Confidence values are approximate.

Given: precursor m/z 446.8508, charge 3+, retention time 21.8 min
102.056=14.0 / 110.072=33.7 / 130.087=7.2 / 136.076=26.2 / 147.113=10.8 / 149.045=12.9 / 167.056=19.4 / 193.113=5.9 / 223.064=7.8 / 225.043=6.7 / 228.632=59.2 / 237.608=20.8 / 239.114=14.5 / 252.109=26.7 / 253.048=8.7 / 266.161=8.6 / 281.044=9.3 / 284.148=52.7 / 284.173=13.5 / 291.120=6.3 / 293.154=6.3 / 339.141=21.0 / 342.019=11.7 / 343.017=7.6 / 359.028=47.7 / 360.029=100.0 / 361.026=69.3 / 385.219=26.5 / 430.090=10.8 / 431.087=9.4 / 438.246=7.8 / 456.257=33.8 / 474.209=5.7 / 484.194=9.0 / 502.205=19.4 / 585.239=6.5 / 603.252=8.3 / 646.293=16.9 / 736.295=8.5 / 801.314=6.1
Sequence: HNSYTC(triox)EATHK, high, 90%
Explained intensity: 56%
Backbone bonds with an ion: 9 of 10
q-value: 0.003
Fragment annotation: Imm-E 102.056, Imm-H 110.072, y1-NH3 130.087, Imm-Y 136.076, y1 147.113, y3^2+ 193.113, y4^2+ 228.632, internal TH 239.114, b2 252.109, internal TC(triox) 253.048, y2-H2O 266.161, internal C(triox)E 281.044, y5-H2O^2+ 284.148, y2 284.173, y5^2+ 293.154, b3 339.141, y3 385.219, y4-H2O 438.246, y4 456.257, a4 474.209, b4-H2O 484.194, b4 502.205, b5-H2O 585.239, b5 603.252, y6 736.295

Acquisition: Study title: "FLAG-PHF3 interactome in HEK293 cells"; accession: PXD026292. Source organism: Homo sapiens. Sample details: strain: HEK293T; material: cells (anti-FLAG immunoprecipitate); time: 48 h after transfection. Proteolytic enzyme: trypsin. Fragmentation was carried out by HCD, with Q Exactive as the instrument.